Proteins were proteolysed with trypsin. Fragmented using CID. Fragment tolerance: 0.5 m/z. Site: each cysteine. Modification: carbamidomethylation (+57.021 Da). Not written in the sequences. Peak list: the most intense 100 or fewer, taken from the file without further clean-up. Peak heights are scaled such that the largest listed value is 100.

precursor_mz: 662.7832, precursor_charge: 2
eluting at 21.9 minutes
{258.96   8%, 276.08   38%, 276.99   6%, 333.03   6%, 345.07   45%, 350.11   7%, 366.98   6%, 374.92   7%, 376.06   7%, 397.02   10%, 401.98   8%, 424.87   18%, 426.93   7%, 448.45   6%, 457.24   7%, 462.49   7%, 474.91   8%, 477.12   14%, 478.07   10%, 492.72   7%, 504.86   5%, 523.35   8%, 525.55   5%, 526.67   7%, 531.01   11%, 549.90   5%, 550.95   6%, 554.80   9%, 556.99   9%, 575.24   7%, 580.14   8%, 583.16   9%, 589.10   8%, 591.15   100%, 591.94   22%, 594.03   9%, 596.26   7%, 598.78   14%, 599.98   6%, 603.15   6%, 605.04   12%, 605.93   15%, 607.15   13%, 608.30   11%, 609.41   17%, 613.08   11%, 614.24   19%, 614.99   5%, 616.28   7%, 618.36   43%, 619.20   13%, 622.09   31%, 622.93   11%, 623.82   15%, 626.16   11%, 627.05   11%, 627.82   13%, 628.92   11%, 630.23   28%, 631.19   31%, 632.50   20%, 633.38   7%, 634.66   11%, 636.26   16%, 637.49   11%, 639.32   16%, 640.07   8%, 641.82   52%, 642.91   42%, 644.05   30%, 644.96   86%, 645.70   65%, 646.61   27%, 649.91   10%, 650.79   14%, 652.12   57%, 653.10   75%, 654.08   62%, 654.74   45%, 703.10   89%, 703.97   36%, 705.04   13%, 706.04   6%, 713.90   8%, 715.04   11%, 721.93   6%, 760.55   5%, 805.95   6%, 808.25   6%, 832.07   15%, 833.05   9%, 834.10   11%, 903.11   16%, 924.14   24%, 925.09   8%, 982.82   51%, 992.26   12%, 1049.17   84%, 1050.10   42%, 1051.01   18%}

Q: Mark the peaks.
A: 477.12 [y4]; 703.10 [y6 +PE]; 832.07 [y7 +E]; 992.26 [y8 +C]; 1049.17 [y9 +G]; 276.08 [b2 +FQ]; 333.03 [b3 +G]; 622.09 [b5 +CE]; 258.96 [b2-NH3]; 474.91 [b4-H2O]; 605.04 [b5-NH3]; 589.10 [y10^2 or y5-NH3]; 622.93 [b5 M+1]; 703.97 [y6 M+1]; 833.05 [y7 M+1]; 1050.10 [y9 M+1]

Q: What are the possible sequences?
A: FQGCEPETSNR
Posterior probability: 99%

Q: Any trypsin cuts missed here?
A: It has none.

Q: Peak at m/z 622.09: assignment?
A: The m/z 622.09 peak is b5, meaning the first 5 residues (FQGCE), charge 1+.

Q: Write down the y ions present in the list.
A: y4, y6, y7, y8 and y9.

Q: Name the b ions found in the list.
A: b2, b3 and b5.